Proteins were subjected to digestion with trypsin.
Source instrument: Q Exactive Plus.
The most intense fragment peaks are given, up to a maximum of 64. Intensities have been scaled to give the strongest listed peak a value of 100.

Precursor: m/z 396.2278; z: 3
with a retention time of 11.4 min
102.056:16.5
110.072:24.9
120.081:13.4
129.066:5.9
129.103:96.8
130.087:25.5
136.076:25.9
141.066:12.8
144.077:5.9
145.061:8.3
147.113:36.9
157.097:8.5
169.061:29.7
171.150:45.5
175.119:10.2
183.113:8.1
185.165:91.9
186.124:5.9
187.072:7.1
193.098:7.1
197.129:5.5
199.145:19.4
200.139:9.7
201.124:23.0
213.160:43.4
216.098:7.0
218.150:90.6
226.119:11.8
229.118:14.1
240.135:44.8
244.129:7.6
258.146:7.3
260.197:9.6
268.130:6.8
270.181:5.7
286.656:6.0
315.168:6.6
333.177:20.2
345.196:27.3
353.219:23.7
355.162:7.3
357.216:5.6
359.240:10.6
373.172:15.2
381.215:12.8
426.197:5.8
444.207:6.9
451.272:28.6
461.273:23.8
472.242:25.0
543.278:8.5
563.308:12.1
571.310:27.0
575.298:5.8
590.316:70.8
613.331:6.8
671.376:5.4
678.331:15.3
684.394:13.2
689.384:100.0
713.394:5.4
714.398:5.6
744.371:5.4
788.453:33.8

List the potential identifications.
EGVIVVEKDAK - 99%

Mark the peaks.
a1 = 102.056, y1-H2O = 129.103, y1-NH3 = 130.087, y1 = 147.113, int. GV = 157.097, b2-H2O = 169.061, int. VV-CO = 171.150, int. VI-CO = 185.165, b2 = 187.072, int. VV = 199.145, y2-H2O = 200.139, y2-NH3 = 201.124, int. VI = 213.160, y2 = 218.150, int. VE = 229.118, int. KD = 244.129, a3 = 258.146, b3-H2O = 268.130, int. GVI = 270.181, y5-H2O^2+ = 286.656, y3-H2O = 315.168, y3 = 333.177, y6^2+ = 345.196, int. EKD-H2O = 355.162, int. VEK = 357.216, int. EKD = 373.172, b4-H2O = 381.215, int. EKDA = 444.207, y8^2+ = 451.272, y4 = 461.273, int. VEKD = 472.242, y5 = 590.316, y6-H2O = 671.376, y6 = 689.384, y7 = 788.453

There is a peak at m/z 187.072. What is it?
m/z: 187.072 | Ion: b2 | Description: the first 2 residues (EG), charge 1+

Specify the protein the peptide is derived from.
40S ribosomal protein S10, putative (PF3D7_0719700, Q8IBQ5), residues 29 to 39.

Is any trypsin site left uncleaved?
The missed-cleavage count is 1, with no cut after K8.

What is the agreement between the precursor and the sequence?
Using the theoretical m/z of 396.2274, one obtains an error of +0.9 ppm.